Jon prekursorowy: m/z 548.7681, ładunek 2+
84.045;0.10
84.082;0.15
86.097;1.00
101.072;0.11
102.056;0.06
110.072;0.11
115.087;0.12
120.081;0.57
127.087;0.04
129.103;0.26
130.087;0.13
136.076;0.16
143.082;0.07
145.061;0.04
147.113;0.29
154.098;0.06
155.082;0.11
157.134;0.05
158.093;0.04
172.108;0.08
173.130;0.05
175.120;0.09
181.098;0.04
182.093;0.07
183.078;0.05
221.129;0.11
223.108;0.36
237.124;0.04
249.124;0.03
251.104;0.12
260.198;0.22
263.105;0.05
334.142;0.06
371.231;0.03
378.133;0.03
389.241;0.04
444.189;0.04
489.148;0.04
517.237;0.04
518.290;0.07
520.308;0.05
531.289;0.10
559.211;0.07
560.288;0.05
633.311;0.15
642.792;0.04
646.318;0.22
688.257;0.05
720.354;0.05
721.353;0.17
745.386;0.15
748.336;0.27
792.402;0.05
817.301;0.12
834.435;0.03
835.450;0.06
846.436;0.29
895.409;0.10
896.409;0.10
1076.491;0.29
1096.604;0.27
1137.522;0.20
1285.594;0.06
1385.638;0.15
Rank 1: SYTVDELNR
Confidence: 0.99
Close rivals: nothing close
Calculated monoisotopic mass: 1095.5197 Da
Bonds covered: 5 of 8
Order not fixed by the main ion series: S1-Y2, E6-N8
What each peak is: 84.05 imm(E-18); 86.10 imm(L/I); 102.06 imm(E); 136.08 imm(Y); 158.09 y1-17; 175.12 y1; 223.11 a2; 251.10 b2; 334.14 b3-18; 531.29 y4; 646.32 y5; 745.39 y6; 846.44 y7

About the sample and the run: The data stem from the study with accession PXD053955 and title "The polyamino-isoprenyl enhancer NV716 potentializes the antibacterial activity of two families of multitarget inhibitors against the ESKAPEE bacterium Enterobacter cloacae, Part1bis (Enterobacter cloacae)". Species: Enterobacter cloacae. Sample details: strain: ATCC 23355; material: cell lysate; extract: streptavidin enrichment of click-labelled proteins. Cleaved with trypsin. Mass spectrometer: Q Exactive Plus. Where isotope peaks gave a fragment's charge, it was converted to its singly charged m/z.